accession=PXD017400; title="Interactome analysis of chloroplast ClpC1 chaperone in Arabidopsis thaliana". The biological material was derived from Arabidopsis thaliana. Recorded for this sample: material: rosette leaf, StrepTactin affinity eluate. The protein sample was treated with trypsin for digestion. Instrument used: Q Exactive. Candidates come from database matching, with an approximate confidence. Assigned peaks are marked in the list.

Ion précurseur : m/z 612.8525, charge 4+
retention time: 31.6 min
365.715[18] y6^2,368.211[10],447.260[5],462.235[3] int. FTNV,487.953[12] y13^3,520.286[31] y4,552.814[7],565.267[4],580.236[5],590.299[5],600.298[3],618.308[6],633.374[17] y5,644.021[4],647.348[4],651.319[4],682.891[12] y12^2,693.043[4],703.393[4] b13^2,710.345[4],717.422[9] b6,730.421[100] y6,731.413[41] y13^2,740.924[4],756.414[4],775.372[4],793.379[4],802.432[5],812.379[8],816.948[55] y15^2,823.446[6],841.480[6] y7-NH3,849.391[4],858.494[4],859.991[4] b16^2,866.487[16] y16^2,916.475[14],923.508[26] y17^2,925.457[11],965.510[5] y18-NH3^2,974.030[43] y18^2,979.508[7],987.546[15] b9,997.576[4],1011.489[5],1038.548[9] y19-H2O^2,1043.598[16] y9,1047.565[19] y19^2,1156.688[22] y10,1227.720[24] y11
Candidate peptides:
- KIIFTNVGNPHALGQKPLTFPR	0.99
Modifications: none | Molecular formula: C114H182N32O28 | Calculated monoisotopic mass: 2447.3801 Da | Error: +0.3 ppm | Explained intensity: 77% | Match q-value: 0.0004 | Order not fixed by the main ion series: K1-I3, G8-N9, G14-K16, T19-R22